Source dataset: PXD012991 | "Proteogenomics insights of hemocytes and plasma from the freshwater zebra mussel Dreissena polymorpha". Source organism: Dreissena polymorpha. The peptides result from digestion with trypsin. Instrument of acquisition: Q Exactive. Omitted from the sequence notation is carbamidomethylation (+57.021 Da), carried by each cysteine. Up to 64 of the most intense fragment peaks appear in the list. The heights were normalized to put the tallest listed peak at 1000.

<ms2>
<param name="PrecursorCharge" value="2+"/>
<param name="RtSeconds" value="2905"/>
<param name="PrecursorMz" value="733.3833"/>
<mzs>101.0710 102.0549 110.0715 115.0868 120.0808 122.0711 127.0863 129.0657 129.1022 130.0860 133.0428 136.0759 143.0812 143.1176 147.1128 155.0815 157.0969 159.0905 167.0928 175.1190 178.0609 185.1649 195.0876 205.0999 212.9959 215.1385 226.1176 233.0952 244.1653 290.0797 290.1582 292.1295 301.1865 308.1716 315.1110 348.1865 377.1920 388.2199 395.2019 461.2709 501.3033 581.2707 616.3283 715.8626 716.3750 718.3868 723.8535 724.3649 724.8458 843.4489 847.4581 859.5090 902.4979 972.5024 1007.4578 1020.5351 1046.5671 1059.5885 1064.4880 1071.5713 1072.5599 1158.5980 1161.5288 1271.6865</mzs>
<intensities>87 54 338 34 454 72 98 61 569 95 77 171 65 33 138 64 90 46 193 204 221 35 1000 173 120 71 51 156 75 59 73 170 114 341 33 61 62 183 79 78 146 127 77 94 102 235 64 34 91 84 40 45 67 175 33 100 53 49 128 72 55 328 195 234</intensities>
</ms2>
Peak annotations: 147.1128: y1, 244.1653: y2, 301.1865: y3, 388.2199: y4, 501.3033: y5, 616.3283: y6, 843.4489: y8, 972.5024: y9, 1071.5713: y10, 1158.5980: y11, 1271.6865: y12, 195.0876: b2, 308.1716: b3, 395.2019: b4, 129.1022: y1-H2O, 130.0860: y1-NH3, 290.1582: b3-H2O, 377.1920: b4-H2O, 167.0928: a2, 127.0863: int GP-CO, 155.0815: int GP, 102.0549: immonium E, 110.0715: immonium H
Peptide matches:
* GHLSVENIDLSGPK (99%)
Matched intensity: 53% | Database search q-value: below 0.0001 | Protein's organism: Dreissena polymorpha | Measured neutral mass: 1464.752 Da | Order not fixed by the main ion series: G1-H2, N7-I8